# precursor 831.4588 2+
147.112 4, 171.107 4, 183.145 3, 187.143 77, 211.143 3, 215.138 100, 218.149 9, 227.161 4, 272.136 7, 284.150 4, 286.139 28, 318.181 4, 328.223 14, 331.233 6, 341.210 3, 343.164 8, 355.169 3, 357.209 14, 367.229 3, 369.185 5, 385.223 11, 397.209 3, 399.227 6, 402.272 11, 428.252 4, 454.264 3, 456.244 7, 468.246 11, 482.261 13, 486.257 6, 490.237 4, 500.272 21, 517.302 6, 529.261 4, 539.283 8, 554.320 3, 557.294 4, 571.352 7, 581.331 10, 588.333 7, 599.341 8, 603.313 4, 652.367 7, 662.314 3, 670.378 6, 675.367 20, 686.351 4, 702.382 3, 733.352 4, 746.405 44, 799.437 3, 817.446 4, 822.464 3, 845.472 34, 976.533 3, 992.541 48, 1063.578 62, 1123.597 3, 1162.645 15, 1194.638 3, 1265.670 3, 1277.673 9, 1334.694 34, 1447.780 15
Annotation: 147.112 = y1; 218.149 = y2; 331.233 = y3; 402.272 = y4; 517.302 = y5; 588.333 = y6; 675.367 = y7; 746.405 = y8; 845.472 = y9; 992.541 = y10; 1063.578 = y11; 1162.645 = y12; 1277.673 = y13; 1334.694 = y14; 1447.780 = y15; 215.138 = b2; 328.223 = b3; 500.272 = b5; 599.341 = b6; 670.378 = b7; 817.446 = b8; 482.261 = b5-H2O; 581.331 = b6-H2O; 652.367 = b7-H2O; 799.437 = b8-H2O; 187.143 = a2; 286.139 = int. LGD; 318.181 = int. VAF; 343.164 = int. GDVA; 399.227 = int. LLGD
Best candidate: TLLGDVAFVASADALAK 99%
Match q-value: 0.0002
Order taken from the database: T1-L2

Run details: The analysed material came from Heligmosomoides polygyrus bakeri. Experimental condition: material: excretory-secretory products; time: L4 stage (6 days post infection). The proteins had been digested by trypsin. The measurements were made on LTQ Orbitrap Elite.